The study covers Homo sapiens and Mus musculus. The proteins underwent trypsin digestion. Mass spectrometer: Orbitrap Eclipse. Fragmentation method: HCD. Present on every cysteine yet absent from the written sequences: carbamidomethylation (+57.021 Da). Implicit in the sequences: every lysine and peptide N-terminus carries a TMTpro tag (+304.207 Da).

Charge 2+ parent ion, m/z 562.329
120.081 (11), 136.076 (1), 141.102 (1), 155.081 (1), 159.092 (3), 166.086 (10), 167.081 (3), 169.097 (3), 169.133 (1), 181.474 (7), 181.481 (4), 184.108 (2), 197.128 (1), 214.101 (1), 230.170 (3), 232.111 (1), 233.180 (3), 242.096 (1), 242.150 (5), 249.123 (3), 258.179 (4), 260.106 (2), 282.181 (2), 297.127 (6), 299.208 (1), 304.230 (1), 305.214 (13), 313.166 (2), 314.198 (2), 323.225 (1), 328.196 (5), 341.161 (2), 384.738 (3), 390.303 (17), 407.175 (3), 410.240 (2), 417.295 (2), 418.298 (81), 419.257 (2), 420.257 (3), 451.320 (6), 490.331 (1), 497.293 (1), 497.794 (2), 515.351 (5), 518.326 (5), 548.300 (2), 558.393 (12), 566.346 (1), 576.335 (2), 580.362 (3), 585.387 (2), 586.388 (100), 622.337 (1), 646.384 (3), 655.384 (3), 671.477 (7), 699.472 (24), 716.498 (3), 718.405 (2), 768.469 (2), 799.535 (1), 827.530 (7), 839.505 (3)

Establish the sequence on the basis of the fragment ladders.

Precursor (2+) at m/z 562.329: neutral mass 1122.643 Da.

b ions: N-terminus first, starting mass one proton (1.007):
b1 418.298: +417.291 = L/I with the terminal +304.21
b2 515.351: +97.053 = P
b3 586.388: +71.037 = A
b4 699.472: +113.084 = L/I
b5 827.530: +128.058 = Q
Delta mass, final b ion to full peptide (MH+ minus water): 278.11 = a gap that fits D + Y, or F + M (order open)

Reading, N- to C-terminus: LPALQ[gap 278.11] (unresolved stretches are given as masses). Leu and Ile weigh the same, so both are written L.

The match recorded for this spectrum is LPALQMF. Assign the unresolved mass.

278.11 Da is MF, whose residues add up to 278.109.
Calculated mass 1122.643 Da; observed 1122.643 Da.

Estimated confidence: very strong
Ions assigned: immonium F 120.08; int(PA-CO) 141.10; y1 166.09; int(PA) 169.10; int(QM-CO) 232.11; int(LQ) 242.15; int(QM) 260.11; int(PAL) 282.18; y2 297.13; cleaved tag 305.21; a1 390.30; y3-H2O 407.18; int(PALQ) 410.24; b1 418.30; b2 515.35; a3 558.39; b3 586.39; a4 671.48; b4 699.47; a5 799.54; b5 827.53